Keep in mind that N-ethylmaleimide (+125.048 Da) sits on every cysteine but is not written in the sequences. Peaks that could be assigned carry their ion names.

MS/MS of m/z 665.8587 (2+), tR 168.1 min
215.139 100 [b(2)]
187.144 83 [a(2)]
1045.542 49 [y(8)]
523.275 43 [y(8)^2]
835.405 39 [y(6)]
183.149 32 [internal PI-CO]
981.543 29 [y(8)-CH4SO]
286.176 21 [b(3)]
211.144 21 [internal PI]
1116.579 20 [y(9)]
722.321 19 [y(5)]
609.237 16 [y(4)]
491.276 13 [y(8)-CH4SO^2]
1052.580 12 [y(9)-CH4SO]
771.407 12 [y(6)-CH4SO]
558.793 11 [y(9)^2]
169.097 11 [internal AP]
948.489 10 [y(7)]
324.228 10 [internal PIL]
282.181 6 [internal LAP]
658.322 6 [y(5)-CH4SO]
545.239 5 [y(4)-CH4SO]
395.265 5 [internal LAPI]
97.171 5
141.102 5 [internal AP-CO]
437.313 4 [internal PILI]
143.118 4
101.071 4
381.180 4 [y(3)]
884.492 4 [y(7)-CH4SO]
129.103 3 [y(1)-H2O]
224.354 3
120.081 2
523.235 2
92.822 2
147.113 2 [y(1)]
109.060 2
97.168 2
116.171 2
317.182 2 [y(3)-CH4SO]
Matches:
  TLAPILICSM[Oxidation]K [99%]
Chemical formula: C59H103N13O17S2 | Error: -0.6 ppm | Matched intensity: 96% | Backbone bonds with an ion: 8 of 10 | Protein match: Vinculin (Vinc, O46037) | Species: Drosophila melanogaster | Neutral mass: 1329.703 Da

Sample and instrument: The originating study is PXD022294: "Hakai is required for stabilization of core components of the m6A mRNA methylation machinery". Source organism: Drosophila melanogaster. Sample conditions: strain: S2R+; material: cells; genotype: control knockdown (lacZ dsRNA). The digest was prepared with trypsin. The peptide ions were fragmented by HCD; the mass spectrometer was Q Exactive Plus.